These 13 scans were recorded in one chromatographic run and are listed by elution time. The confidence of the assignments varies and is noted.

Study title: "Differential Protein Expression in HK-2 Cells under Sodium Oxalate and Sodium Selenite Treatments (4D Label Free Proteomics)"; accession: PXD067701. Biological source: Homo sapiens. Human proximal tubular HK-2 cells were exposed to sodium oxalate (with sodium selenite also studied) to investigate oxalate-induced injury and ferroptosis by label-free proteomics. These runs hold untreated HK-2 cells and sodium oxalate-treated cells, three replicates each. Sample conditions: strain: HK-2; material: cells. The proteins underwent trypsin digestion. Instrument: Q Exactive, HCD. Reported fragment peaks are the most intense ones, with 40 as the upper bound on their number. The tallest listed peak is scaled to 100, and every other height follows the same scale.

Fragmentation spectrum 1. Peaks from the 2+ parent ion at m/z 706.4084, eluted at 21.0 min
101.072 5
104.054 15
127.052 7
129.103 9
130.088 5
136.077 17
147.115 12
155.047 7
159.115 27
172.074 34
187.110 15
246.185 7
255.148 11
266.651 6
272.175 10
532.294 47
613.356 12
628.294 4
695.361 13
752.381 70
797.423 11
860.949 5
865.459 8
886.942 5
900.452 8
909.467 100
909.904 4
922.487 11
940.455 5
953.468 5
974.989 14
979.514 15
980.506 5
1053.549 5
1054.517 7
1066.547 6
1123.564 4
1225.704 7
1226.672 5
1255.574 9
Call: SVSSGGQHTVLLVK
P(correct): 85%
Elemental formula: C61H106N18O20
Theoretical neutral mass: 1410.7831 Da
Precursor mass error: +13.6 ppm
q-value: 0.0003
Organism: Homo sapiens
Neutral mass: 1410.802 Da
Matched peaks: 147.115 [y(1) +K], 246.185 [y(2) +V], 1225.704 [y(12)], 613.356 [y(12)++], 187.110 [b(2) +SV], 940.455 [b(10)], 1053.549 [b(11) +L], 129.103 [y(1)-H2O], 130.088 [y(1)-NH3], 159.115 [a(2)], 101.072 [immonium Q]

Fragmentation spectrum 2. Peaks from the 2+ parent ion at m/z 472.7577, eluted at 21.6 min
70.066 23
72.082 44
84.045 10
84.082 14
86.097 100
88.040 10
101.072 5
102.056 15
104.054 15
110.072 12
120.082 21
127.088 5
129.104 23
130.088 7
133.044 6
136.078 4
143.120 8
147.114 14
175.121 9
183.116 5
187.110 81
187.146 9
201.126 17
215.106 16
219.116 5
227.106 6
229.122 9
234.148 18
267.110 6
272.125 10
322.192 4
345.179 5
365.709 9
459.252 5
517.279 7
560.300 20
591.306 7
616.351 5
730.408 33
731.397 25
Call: DVGITHFR
P(correct): 99%
Elemental formula: C42H65N13O12
Theoretical neutral mass: 943.4876 Da
Precursor mass error: +14.0 ppm
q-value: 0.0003
Organism: Homo sapiens
Neutral mass: 943.501 Da
Matched peaks: 175.121 [y(1) +R], 322.192 [y(2) +F], 459.252 [y(3) +H], 560.300 [y(4) +T], 730.408 [y(6) +GI], 365.709 [y(6)++], 215.106 [b(2) +DV], 272.125 [b(3) +G], 88.040 [a(1)], 187.110 [a(2)], 72.082 [immonium V], 86.097 [immonium L/I], 110.072 [immonium H], 120.082 [immonium F]

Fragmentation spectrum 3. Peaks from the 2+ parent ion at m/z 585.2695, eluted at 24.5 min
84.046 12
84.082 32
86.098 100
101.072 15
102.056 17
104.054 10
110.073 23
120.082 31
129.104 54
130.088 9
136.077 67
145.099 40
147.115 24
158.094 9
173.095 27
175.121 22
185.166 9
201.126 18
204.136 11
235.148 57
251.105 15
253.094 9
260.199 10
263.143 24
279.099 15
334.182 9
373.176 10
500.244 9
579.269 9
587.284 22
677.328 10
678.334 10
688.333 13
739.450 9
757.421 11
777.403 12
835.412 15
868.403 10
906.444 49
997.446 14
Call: TAEDC(cam)FELGK
P(correct): 75%
Neutral mass: 1168.524 Da
Matched peaks: 147.115 [y(1) +K], 204.136 [y(2) +G], 868.403 [y(7)], 997.446 [y(8) +E], 173.095 [b(2) +TA], 129.104 [y(1)-H2O], 130.088 [y(1)-NH3], 145.099 [a(2)], 84.046 [immonium E-H2O], 84.082 [immonium K-NH3], 86.098 [immonium L/I], 102.056 [immonium E], 120.082 [immonium F]

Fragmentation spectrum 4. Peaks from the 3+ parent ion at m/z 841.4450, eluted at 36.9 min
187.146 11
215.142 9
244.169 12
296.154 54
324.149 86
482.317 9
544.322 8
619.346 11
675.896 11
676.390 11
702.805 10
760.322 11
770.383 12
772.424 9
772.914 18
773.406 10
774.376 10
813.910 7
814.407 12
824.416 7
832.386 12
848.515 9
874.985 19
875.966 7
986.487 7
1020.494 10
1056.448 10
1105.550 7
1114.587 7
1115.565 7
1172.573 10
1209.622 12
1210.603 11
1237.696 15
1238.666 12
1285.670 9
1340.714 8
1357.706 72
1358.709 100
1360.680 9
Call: TIVC(cam)YHPSVDIPYEHTKPIPR
P(correct): 90%
Elemental formula: C115H176N30O32S
Theoretical neutral mass: 2521.2788 Da
Precursor mass error: +13.6 ppm
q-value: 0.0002
Organism: Homo sapiens
Neutral mass: 2521.313 Da
Matched peaks: 482.317 [y(4)], 848.515 [y(7) +HTK], 1237.696 [y(10) +PYE], 619.346 [y(10)++], 675.896 [y(11)++ +I], 874.985 [y(15)++], 215.142 [b(2) +TI], 774.376 [b(6)], 1172.573 [b(10)], 187.146 [a(2)]

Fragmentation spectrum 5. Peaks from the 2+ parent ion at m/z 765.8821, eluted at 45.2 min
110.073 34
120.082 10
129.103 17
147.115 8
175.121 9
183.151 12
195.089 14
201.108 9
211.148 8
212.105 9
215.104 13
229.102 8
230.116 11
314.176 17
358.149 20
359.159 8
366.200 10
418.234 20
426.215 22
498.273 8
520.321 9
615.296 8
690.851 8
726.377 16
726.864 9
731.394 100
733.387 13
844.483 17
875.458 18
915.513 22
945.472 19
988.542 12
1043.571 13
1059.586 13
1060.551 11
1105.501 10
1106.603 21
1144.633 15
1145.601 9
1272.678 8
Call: PMEIDGEVEIPSSK
P(correct): 85%
Elemental formula: C65H107N15O25S
Theoretical neutral mass: 1529.7283 Da
Precursor mass error: +13.9 ppm
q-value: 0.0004
Organism: Homo sapiens
Neutral mass: 1529.750 Da
Matched peaks: 147.115 [y(1) +K], 418.234 [y(4) +PSS], 229.102 [b(2) +PM], 358.149 [b(3) +E], 129.103 [y(1)-H2O], 201.108 [a(2)]

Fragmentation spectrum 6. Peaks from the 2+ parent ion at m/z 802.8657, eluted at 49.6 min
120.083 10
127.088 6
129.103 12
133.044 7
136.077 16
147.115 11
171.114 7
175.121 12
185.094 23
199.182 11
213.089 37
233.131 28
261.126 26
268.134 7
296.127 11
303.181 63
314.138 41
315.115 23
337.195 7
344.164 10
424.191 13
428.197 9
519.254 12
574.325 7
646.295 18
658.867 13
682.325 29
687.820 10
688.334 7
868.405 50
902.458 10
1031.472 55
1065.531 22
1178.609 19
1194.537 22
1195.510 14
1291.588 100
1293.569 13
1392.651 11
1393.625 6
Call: DPTPYYWYTDQR
P(correct): 99%
Elemental formula: C75H97N17O23
Theoretical neutral mass: 1603.6943 Da
Precursor mass error: +14.0 ppm
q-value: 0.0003
Organism: Homo sapiens
Neutral mass: 1603.717 Da
Matched peaks: 175.121 [y(1) +R], 303.181 [y(2) +Q], 519.254 [y(4) +TD], 682.325 [y(5) +Y], 868.405 [y(6) +W], 1031.472 [y(7) +Y], 1194.537 [y(8) +Y], 1291.588 [y(9) +P], 646.295 [y(9)++], 213.089 [b(2) +DP], 314.138 [b(3) +T], 687.820 [y(10)-H2O++], 296.127 [b(3)-H2O], 185.094 [a(2)], 233.131 [internal PY-CO], 261.126 [internal PY], 424.191 [internal PYY], 136.077 [immonium Y]

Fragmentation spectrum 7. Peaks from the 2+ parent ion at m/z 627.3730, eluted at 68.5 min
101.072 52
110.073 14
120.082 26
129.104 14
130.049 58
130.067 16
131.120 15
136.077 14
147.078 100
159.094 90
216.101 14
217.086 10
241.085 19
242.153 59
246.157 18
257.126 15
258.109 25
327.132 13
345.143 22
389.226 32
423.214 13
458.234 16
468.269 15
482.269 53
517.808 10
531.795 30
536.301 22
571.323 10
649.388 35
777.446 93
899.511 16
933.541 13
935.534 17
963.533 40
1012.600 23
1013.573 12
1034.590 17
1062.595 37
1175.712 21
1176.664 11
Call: IQLNTILPDAR
P(correct): 80%
Neutral mass: 1252.731 Da
Matched peaks: 246.157 [y(2) +AR], 458.234 [y(4) +PD], 571.323 [y(5) +L], 899.511 [y(8) +NTI], 1012.600 [y(9) +L], 242.153 [b(2) +IQ], 1062.595 [b(10)-NH3], 101.072 [immonium Q]

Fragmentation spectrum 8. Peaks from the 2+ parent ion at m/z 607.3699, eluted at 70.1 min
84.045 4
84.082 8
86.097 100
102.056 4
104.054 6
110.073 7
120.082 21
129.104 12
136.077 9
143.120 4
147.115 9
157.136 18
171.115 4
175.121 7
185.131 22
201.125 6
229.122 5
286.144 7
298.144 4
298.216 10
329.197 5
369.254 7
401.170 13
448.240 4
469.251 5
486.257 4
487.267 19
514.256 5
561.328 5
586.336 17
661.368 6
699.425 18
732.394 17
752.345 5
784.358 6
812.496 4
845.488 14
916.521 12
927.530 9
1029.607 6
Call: LALAIAQELGSK
P(correct): 90%
Elemental formula: C54H96N14O17
Theoretical neutral mass: 1212.7078 Da
Precursor mass error: +14.4 ppm
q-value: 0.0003
Organism: Homo sapiens
Neutral mass: 1212.725 Da
Matched peaks: 147.115 [y(1) +K], 732.394 [y(7)], 845.488 [y(8) +I], 916.521 [y(9) +A], 1029.607 [y(10) +L], 185.131 [b(2) +LA], 298.216 [b(3) +L], 369.254 [b(4) +A], 129.104 [y(1)-H2O], 157.136 [a(2)], 143.120 [internal LG-CO], 171.115 [internal LG], 84.045 [immonium E-H2O], 84.082 [immonium K-NH3], 86.097 [immonium L/I], 102.056 [immonium E]

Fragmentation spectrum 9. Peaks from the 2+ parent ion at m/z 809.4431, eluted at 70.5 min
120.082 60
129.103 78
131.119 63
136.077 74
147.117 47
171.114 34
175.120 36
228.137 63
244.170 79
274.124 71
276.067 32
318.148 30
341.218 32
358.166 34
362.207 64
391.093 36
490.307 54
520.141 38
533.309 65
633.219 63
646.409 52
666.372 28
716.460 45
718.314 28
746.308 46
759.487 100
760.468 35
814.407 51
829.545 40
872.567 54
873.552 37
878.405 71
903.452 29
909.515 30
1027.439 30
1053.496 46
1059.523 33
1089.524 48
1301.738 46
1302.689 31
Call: IC(cam)DDELILIK(carb)NTK
P(correct): 85%
Elemental formula: C69H120N18O24S
Theoretical neutral mass: 1616.8444 Da
Precursor mass error: +16.9 ppm
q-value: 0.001
Organism: Homo sapiens
Neutral mass: 1616.872 Da
Matched peaks: 147.117 [y(1) +K], 362.207 [y(3) +NT], 533.309 [y(4) +K(carb)], 759.487 [y(6) +LI], 872.567 [y(7) +I], 274.124 [b(2) +IC(cam)], 633.219 [b(5) +DDE], 746.308 [b(6) +L], 129.103 [y(1)-H2O], 718.314 [a(6)], 358.166 [internal DEL], 391.093 [internal C(cam)DD], 520.141 [internal C(cam)DDE]

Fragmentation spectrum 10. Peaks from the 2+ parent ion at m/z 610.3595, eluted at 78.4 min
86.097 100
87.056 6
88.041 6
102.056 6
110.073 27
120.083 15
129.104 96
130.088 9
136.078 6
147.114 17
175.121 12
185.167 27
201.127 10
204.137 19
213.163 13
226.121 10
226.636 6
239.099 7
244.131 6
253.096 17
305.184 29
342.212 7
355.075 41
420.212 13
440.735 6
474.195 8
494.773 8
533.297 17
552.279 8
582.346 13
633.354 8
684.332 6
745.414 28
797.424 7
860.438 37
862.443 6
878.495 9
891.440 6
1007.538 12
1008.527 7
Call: VLELQYVLDK
P(correct): 55%
Neutral mass: 1218.704 Da
Matched peaks: 147.114 [y(1) +K], 878.495 [y(7)], 1007.538 [y(8) +E], 213.163 [b(2) +VL], 129.104 [y(1)-H2O], 130.088 [y(1)-NH3], 244.131 [y(2)-H2O], 185.167 [a(2)], 86.097 [immonium L/I], 88.041 [immonium D], 102.056 [immonium E], 136.078 [immonium Y]

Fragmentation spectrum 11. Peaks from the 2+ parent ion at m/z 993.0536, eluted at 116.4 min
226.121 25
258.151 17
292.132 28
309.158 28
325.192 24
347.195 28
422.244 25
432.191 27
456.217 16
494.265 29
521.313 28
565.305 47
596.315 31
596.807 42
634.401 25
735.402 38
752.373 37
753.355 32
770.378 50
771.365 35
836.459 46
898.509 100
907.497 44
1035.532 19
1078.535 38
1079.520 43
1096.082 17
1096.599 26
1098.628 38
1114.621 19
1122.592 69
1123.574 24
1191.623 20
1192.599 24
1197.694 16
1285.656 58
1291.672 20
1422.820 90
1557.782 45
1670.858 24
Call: SFGISAPQVSIPDVNVNLK
P(correct): 90%
Elemental formula: C89H145N23O28
Theoretical neutral mass: 1984.0629 Da
Precursor mass error: +15.0 ppm
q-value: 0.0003
Organism: Homo sapiens
Neutral mass: 1984.093 Da
Matched peaks: 898.509 [y(8)], 1098.628 [y(10) +SI], 1197.694 [y(11) +V], 1422.820 [y(13) +PQ], 292.132 [b(3) +SFG], 325.192 [internal PQV]

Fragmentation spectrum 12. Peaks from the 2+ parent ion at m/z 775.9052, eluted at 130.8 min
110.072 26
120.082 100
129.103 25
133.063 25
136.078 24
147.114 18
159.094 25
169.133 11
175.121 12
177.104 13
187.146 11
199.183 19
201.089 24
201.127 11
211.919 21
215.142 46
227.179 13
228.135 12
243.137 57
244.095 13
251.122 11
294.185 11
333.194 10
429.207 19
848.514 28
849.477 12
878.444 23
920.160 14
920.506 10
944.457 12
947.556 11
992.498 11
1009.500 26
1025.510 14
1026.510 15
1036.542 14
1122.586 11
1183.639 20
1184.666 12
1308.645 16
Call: LEADIMDINEIFK
P(correct): 80%
Neutral mass: 1549.796 Da
Matched peaks: 147.114 [y(1) +K], 294.185 [y(2) +F], 1009.500 [y(8)], 1122.586 [y(9) +I], 1308.645 [y(11) +AD], 243.137 [b(2) +LE], 129.103 [y(1)-H2O], 215.142 [a(2)], 120.082 [immonium F]

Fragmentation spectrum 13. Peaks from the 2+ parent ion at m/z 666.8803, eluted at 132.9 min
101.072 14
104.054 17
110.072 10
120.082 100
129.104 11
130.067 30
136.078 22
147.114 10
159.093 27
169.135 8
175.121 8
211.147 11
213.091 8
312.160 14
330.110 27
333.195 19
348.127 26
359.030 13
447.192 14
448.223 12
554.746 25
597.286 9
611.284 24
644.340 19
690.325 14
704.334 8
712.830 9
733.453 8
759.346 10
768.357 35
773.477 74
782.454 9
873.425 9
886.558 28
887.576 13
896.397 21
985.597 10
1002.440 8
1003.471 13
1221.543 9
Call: DTMVLPIIQFR
P(correct): 70%
Neutral mass: 1331.746 Da
Matched peaks: 175.121 [y(1) +R], 773.477 [y(6)], 886.558 [y(7) +L], 348.127 [b(3) +DTM], 447.192 [b(4) +V], 330.110 [b(3)-H2O], 101.072 [immonium Q], 104.054 [immonium M], 120.082 [immonium F]